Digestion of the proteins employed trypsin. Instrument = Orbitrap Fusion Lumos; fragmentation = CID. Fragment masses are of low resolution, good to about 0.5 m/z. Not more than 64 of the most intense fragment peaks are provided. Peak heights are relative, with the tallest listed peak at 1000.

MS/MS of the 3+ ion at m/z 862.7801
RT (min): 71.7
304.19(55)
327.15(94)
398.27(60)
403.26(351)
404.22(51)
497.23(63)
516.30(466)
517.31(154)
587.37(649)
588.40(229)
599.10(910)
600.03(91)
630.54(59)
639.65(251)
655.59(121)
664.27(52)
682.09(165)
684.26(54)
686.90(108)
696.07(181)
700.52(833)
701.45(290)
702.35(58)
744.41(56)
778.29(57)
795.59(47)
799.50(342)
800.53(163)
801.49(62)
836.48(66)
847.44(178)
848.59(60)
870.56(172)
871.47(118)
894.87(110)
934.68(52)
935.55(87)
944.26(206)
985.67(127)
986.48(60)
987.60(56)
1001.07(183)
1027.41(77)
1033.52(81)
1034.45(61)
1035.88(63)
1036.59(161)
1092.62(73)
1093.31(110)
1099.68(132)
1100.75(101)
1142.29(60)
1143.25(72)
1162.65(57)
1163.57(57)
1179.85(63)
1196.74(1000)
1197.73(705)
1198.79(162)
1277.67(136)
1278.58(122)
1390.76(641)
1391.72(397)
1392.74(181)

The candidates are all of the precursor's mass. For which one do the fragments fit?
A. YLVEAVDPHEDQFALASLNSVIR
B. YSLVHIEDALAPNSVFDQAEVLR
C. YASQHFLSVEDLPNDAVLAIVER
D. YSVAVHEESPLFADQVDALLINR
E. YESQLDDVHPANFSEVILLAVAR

Option: C; peptide: YASQHFLSVEDLPNDAVLAIVER.

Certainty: 99%
Assignments:
m/z 1196.74: y11+
m/z 599.10: y11++
m/z 700.52: y6+
m/z 1197.73: y11+ isotope
m/z 587.37: y5+
m/z 1390.76: b12+
m/z 516.30: y4+
m/z 1391.72: b12+ isotope
m/z 403.26: y3+
m/z 799.50: y7+
m/z 701.45: y6+ isotope
m/z 639.65: b11++
m/z 588.40: y5+ isotope
m/z 944.26: b17++
m/z 696.07: b12++
m/z 847.44: b7+
m/z 870.56: y8+
m/z 800.53: y7+ isotope
m/z 1277.67: b11+
m/z 1099.68: y10+
m/z 985.67: y9+
m/z 1278.58: b11+ isotope
m/z 655.59: y12++
m/z 871.47: y8+ isotope
m/z 894.87: b16++
m/z 686.90: b12-H2O++
m/z 1100.75: y10+ isotope
m/z 1033.52: b9+
m/z 1092.62: b20++
m/z 1034.45: b9+ isotope
m/z 1142.29: b21++
m/z 986.48: y9+ isotope
m/z 848.59: b7+ isotope
m/z 1162.65: b10+
m/z 744.41: b13++
m/z 404.22: y3+ isotope